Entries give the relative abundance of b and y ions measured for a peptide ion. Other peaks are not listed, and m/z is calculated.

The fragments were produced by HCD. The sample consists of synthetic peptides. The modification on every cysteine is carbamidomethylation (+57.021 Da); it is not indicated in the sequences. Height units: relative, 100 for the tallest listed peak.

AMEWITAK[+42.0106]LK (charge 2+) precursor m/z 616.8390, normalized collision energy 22
m/z 147.113, h 11, assignment y1
m/z 203.085, h 47, assignment b2
m/z 260.197, h 10, assignment y2
m/z 332.127, h 49, assignment b3
m/z 358.239, h 3, assignment y6++
m/z 430.302, h 16, assignment y3
m/z 451.279, h 5, assignment y7++
m/z 501.340, h 25, assignment y4
m/z 515.800, h 36, assignment y8++
m/z 518.207, h 35, assignment b4
m/z 581.320, h 10, assignment y9++
m/z 602.387, h 100, assignment y5
m/z 631.291, h 27, assignment b5
m/z 715.471, h 74, assignment y6
m/z 732.339, h 9, assignment b6
m/z 803.376, h 3, assignment b7
m/z 901.551, h 70, assignment y7
m/z 973.481, h 5, assignment b8
m/z 1030.593, h 47, assignment y8
m/z 1086.565, h 7, assignment b9

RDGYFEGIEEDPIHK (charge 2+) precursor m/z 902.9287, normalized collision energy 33
m/z 147.113, h 8, assignment y1
m/z 272.135, h 7, assignment b2
m/z 284.172, h 64, assignment y2
m/z 397.256, h 3, assignment y3
m/z 469.722, h 1, assignment b8++
m/z 492.220, h 2, assignment b4
m/z 494.309, h 55, assignment y4
m/z 534.243, h 2, assignment b9++
m/z 609.336, h 3, assignment y5
m/z 639.289, h 3, assignment b5
m/z 656.278, h 2, assignment b11++
m/z 704.804, h 2, assignment b12++
m/z 738.378, h 1, assignment y6
m/z 768.331, h 11, assignment b6
m/z 825.353, h 5, assignment b7
m/z 829.876, h 11, assignment b14++
m/z 867.421, h 2, assignment y7
m/z 938.437, h 9, assignment b8
m/z 1037.526, h 3, assignment y9
m/z 1067.479, h 8, assignment b9
m/z 1196.522, h 9, assignment b10
m/z 1311.549, h 100, assignment b11
m/z 1408.602, h 3, assignment b12
m/z 1521.686, h 40, assignment b13
m/z 1533.722, h 2, assignment y13

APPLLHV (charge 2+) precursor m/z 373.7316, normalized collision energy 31
m/z 118.086, h 5, assignment y1
m/z 169.097, h 36, assignment b2
m/z 255.145, h 100, assignment y2
m/z 266.150, h 3, assignment b3
m/z 289.687, h 20, assignment y5++
m/z 315.192, h 1, assignment b6++
m/z 368.229, h 25, assignment y3
m/z 379.234, h 10, assignment b4
m/z 481.313, h 13, assignment y4
m/z 492.318, h 5, assignment b5
m/z 578.366, h 33, assignment y5

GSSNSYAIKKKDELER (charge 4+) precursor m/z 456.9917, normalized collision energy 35
m/z 145.061, h 37, assignment b2
m/z 175.119, h 30, assignment y1
m/z 304.162, h 15, assignment y2
m/z 349.205, h 3, assignment y8+++
m/z 386.900, h 6, assignment y9+++
m/z 395.209, h 13, assignment y6++
m/z 410.579, h 15, assignment y10+++
m/z 417.246, h 25, assignment y3
m/z 427.226, h 2, assignment b12+++
m/z 459.256, h 33, assignment y7++
m/z 464.933, h 18, assignment y11+++
m/z 493.944, h 27, assignment y12+++
m/z 523.304, h 72, assignment y8++
m/z 531.958, h 16, assignment y13+++
m/z 546.288, h 43, assignment y4
m/z 560.969, h 18, assignment y14+++
m/z 579.846, h 42, assignment y9++
m/z 615.364, h 100, assignment y10++
m/z 661.315, h 51, assignment y5
m/z 696.896, h 47, assignment y11++
m/z 740.412, h 58, assignment y12++
m/z 789.410, h 49, assignment y6
m/z 797.433, h 6, assignment y13++
m/z 917.505, h 39, assignment y7
m/z 1045.600, h 15, assignment y8
m/z 1158.684, h 2, assignment y9
m/z 1229.721, h 2, assignment y10

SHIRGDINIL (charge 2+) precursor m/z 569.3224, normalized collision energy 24
m/z 132.102, h 3, assignment y1
m/z 225.098, h 6, assignment b2
m/z 245.186, h 9, assignment y2
m/z 338.182, h 2, assignment b3
m/z 390.212, h 2, assignment b7++
m/z 447.233, h 100, assignment b8++
m/z 503.775, h 83, assignment b9++
m/z 525.806, h 1, assignment y9++
m/z 666.332, h 2, assignment b6
m/z 779.416, h 7, assignment b7
m/z 800.462, h 2, assignment y7
m/z 893.459, h 55, assignment b8
m/z 913.547, h 6, assignment y8
m/z 1006.543, h 8, assignment b9